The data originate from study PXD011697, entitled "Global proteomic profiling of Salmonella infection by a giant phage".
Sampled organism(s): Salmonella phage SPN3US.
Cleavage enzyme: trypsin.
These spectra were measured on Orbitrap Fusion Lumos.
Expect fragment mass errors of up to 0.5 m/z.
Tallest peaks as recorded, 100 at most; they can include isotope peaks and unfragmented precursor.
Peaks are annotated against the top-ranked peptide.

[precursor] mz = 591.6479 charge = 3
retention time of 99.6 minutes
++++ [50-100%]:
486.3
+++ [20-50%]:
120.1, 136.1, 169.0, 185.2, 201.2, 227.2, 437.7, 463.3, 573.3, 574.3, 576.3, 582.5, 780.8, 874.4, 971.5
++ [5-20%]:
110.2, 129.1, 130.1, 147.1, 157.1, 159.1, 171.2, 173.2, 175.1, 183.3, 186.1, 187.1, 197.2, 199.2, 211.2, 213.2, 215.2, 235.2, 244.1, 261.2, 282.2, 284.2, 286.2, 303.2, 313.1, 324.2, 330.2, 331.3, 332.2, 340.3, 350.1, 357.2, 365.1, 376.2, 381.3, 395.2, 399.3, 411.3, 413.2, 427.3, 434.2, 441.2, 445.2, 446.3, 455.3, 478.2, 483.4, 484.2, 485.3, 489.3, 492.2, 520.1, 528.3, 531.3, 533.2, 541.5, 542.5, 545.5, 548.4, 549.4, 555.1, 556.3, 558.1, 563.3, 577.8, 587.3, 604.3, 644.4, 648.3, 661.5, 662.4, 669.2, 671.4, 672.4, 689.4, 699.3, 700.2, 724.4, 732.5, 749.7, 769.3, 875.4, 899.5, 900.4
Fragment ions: 175.1 [y1 +R] | 303.2 [y3 +GA] | 434.2 [y4 +M] | 533.2 [y5 +V] | 648.3 [y6 +D] | 874.4 [y8 +PE] | 437.7 [y8^2+] | 971.5 [y9 +P] | 486.3 [y9^2+] | 201.2 [b2 +LS] | 463.3 [b4 +FD] | 576.3 [b5 +I] | 689.4 [b6 +L] | 899.5 [b8 +IP] | 563.3 [b10^2+ +PE] | 286.2 [y3-NH3] | 330.2 [b3-H2O] | 445.2 [b4-H2O] | 671.4 [b6-H2O] | 173.2 [a2] | 120.1 [Imm-F] | 875.4 [y8 isotope]
Hits: {"LSFDILIPPEDVMGAR": "near certain, 99%"}
Chemical formula: C80H129N19O24S | Calculated mass: 1771.9179 Da | Matched intensity: 31% | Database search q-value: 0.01